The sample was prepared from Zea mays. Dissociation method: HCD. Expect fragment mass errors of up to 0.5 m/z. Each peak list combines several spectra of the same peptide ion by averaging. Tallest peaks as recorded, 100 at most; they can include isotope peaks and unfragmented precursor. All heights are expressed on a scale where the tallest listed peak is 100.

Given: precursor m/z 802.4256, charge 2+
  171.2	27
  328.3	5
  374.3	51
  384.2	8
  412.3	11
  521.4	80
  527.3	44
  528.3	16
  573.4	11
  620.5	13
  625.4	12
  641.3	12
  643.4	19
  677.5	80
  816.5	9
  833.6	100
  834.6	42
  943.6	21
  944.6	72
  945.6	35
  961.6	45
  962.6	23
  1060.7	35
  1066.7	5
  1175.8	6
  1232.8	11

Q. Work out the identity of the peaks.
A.
- 374.3: y3+ +INK
- 521.4: y4+ +F
- 620.5: y5+ +V
- 677.5: y6+ +G
- 833.6: y8+ +GV
- 961.6: y9+ +Q
- 1060.7: y10+ +V
- 171.2: b2+ +IG
- 643.4: b7+
- 816.5: y8-NH3+
- 943.6: y9-H2O+
- 944.6: y9-NH3+
- 412.3: b5-H2O+
- 527.3: b6-NH3+
- 625.4: b7-H2O+
- 1066.7: b12-NH3+
- 528.3: b6-NH3+ iso1
- 834.6: y8+ iso1
- 945.6: y9-NH3+ iso1
- 962.6: y9+ iso1

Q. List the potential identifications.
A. IGSDGNVQGVGVFINK (confidence 99%)

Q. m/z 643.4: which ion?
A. m/z 643.4 = b7+; the first 7 residues (IGSDGNV), charge 1+.

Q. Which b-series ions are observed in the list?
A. b2 and b7.